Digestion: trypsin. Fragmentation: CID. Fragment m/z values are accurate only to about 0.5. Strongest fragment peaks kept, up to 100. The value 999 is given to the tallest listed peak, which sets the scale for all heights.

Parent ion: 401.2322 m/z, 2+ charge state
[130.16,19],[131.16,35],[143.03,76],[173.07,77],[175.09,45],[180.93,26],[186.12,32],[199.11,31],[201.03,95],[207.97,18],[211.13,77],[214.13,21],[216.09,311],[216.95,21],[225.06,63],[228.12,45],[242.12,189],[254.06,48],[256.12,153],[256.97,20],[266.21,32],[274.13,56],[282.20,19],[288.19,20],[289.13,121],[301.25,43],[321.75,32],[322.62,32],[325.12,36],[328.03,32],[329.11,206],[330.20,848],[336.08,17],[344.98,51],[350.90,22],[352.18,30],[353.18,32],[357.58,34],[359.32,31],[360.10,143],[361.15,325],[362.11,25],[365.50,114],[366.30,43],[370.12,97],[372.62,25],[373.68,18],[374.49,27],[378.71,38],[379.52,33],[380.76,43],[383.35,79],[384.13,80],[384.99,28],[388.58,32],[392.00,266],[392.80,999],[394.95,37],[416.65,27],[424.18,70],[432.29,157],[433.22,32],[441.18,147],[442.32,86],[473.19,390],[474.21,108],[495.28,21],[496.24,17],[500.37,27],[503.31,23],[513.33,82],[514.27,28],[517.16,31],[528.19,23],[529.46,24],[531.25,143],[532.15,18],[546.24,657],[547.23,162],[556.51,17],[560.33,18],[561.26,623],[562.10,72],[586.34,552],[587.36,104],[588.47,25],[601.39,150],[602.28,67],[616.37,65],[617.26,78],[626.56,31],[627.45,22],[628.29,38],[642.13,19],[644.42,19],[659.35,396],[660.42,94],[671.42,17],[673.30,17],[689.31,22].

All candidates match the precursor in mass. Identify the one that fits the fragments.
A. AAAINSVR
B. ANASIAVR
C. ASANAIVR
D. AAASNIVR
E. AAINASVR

The answer is E, AAINASVR. Compare the matched b and y ions: 12 for A, 9 for B, 6 for C, 11 for D and 15 for E.

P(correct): 99%
Assignments: b2+ (143.03), y1+ (175.09), a3+ (228.12), b3+ (256.12), y2+ (274.13), y6++ (330.20), b4-H2O+ (352.18), y3+ (361.15), y3+ M+1 (362.11), b4+ (370.12), precursor-H2O++ (392.00), b5-NH3+ (424.18), y4+ (432.29), y4+ M+1 (433.22), b5+ (441.18), y5+ (546.24), y5+ M+1 (547.23), y6+ (659.35), y6+ M+1 (660.42)